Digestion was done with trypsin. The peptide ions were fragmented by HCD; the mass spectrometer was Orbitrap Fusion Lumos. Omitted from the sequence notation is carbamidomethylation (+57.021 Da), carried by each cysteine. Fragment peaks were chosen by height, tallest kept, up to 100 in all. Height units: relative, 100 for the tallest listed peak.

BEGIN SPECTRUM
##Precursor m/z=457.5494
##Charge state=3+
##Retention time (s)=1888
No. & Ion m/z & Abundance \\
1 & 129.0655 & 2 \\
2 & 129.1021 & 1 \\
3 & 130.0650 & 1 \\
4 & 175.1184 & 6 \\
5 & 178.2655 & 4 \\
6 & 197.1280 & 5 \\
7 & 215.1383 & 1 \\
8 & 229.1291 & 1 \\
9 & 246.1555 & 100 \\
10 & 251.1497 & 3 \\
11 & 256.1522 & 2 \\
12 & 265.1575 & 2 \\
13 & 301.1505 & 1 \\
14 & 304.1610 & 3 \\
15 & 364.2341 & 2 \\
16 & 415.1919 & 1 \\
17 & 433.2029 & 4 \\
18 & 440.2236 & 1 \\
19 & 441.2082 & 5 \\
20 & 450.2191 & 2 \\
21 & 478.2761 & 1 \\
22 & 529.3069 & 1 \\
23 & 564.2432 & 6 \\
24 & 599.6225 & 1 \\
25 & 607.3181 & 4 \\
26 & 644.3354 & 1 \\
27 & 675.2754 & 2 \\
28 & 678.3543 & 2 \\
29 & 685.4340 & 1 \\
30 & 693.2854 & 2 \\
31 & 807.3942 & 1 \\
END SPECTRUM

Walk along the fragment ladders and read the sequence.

Precursor record: m/z 457.5494 | charge 3+ | neutral mass 1369.626 Da.

y series, read from the C-terminus, starting from water plus a proton (19.018):
y1 175.1184: +156.1006 = R
y2 304.1610: +129.0426 = E
y3 433.2029: +129.0419 = E
y4 564.2432: +131.0403 = M
y5 693.2854: +129.0422 = E
End of the y ladder to MH+: 677.35 = an unresolved gap

b-ion series, N-terminus onward, starting at 1.007 (a proton):
b2 251.1497: +250.1424 = possibly H + L/I (order not shown)
b3 364.2341: +113.0844 = L/I
b(n) 478.2761: +114.0420 = a gap consistent with N, or G + G
b(n) 607.3181: +129.0420 = E
b(n) 678.3543: +71.0362 = A
b(n) 807.3942: +129.0399 = E

Result: <gap 250.1424>L<gap 114.0420>EAEMEER, incomplete where a mass is shown. Read L as L or I.

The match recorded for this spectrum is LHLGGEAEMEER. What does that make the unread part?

Gap 250.1424 -> LH (250.143)
Gap 114.0420 -> GG (114.043)
Total: 1369.630 Da calculated, 1369.626 Da from the precursor.

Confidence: 0.99
Ions assigned: y1 at 175.12, b2 at 251.15, y2 at 304.16, b3 at 364.23, y3-H2O at 415.19, y3 at 433.20, b5 at 478.28, y4 at 564.24, b6 at 607.32, y5-H2O at 675.28, b7 at 678.35, y5 at 693.29, b8 at 807.39